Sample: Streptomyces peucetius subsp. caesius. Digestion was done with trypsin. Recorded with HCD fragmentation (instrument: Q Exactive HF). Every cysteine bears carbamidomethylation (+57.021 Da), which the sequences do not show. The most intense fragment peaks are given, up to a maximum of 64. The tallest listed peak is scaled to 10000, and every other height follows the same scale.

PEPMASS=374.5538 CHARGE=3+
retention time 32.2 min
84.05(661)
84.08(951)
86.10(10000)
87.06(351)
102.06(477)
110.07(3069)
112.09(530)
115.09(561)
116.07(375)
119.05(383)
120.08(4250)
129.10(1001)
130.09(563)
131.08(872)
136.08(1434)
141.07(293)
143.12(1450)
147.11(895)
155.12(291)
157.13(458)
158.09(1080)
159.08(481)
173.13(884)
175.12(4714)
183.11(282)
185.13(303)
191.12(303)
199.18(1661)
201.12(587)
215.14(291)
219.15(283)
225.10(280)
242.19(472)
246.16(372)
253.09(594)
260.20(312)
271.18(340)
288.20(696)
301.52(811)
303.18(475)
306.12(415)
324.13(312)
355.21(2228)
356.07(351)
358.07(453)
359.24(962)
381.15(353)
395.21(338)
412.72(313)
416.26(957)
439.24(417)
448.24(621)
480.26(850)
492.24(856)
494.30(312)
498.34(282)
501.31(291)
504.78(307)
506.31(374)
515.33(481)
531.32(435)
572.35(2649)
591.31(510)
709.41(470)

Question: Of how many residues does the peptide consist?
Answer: It contains 11 residues.

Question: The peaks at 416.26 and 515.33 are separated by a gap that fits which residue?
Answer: The gap comes to 99.07. The residue that fits is valine (V), residue mass 99.07.

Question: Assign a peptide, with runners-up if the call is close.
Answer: LLADHGVLGAR - 99%

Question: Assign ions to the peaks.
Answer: 86.10 is imm. L/I, 110.07 is imm. H, 112.09 is imm. R-NH3, 157.13 is LA-CO internal, 158.09 is y1-NH3, 175.12 is y1, 185.13 is LA internal, 199.18 is a2, 225.10 is DH-CO internal, 246.16 is y2, 253.09 is DH internal, 303.18 is y3, 324.13 is ADH internal, 355.21 is y7++, 381.15 is ADHG internal, 412.72 is y8++, 416.26 is y4, 439.24 is y9-H2O++, 448.24 is y9++, 504.78 is y10++, 515.33 is y5, 572.35 is y6, 709.41 is y7

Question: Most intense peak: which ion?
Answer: For m/z 86.10, the assignment is imm. L/I: the immonium ion of leucine or isoleucine.

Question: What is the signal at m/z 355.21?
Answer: Ion y7++ is the peak at m/z 355.21: the last 7 residues (HGVLGAR), charge 2+.